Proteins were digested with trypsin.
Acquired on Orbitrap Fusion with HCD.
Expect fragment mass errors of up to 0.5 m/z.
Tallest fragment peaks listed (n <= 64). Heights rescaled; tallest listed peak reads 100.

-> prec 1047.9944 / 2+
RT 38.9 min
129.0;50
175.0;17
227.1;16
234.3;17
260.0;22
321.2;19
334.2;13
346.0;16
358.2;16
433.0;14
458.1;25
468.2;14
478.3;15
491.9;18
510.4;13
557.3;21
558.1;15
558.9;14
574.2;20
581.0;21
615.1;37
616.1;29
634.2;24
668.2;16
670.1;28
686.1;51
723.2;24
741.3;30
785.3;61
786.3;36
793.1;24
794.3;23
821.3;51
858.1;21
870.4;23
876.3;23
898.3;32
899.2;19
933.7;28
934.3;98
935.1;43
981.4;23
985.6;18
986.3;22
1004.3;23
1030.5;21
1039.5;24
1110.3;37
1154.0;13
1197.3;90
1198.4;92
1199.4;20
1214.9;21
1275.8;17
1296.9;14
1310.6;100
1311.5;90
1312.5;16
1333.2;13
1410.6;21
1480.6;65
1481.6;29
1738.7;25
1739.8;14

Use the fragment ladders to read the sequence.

From precursor m/z 1047.9944 and charge 2+, the neutral mass comes to 2093.974 Da.

Start at 19.018 (water plus a proton) and follow the y series from the C-terminus:
y1 175.0: +156.0 = R
y 581.0: +406.0 = an unresolved gap
y 723.2: +142.2 = a mass that would fit A + A
y 981.4: +258.2 = a mass that would fit E + E
y 1110.3: +128.9 = E
y 1197.3: +87.0 = S
y 1310.6: +113.3 = L/I
y 1480.6: +170.0 = a gap that may be A + V, or G + L/I (this step gives no order)
y 1738.7: +258.1 = a mass that would fit E + E
Gap from the last y ion to MH+: 356.3 = an unresolved gap

Reading the b ions from the N-terminus, with a proton (1.007) as the start:
b 615.1: +614.1 = an unresolved gap
b 686.1: +71.0 = A
b 785.3: +99.2 = V
b 898.3: +113.0 = L/I

Combined: <gap 356.3><gap 258.1>AVLSE<gap 258.2><gap 142.2><gap 406.0>R. These steps give only the mass of each gap. Each L may be isoleucine.

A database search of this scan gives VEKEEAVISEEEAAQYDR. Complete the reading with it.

The gap of 356.3 is VEK, calculated 356.206.
The gap of 258.1 is EE, calculated 258.085.
The gap of 258.2 is EE, calculated 258.085.
The gap of 142.2 is AA, calculated 142.074.
The gap of 406.0 is QYD, calculated 406.149.
Whole peptide: calculated 2093.975 Da, measured 2093.974.

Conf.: high, 99%
Explained peaks: 175.0 -> y1, 458.1 -> a4, 468.2 -> b4-H2O, 581.0 -> y4, 615.1 -> b5, 634.2 -> y5-H2O, 668.2 -> b6-H2O, 686.1 -> b6, 723.2 -> y6, 741.3 -> y13(2+), 785.3 -> b7, 786.3 -> b7+i, 870.4 -> a8, 898.3 -> b8, 899.2 -> b8+i, 934.3 -> y16(2+), 981.4 -> y8, 1110.3 -> y9, 1197.3 -> y10, 1310.6 -> y11, 1311.5 -> y11+i, 1480.6 -> y13, 1481.6 -> y13+i, 1738.7 -> y15, 1739.8 -> y15+i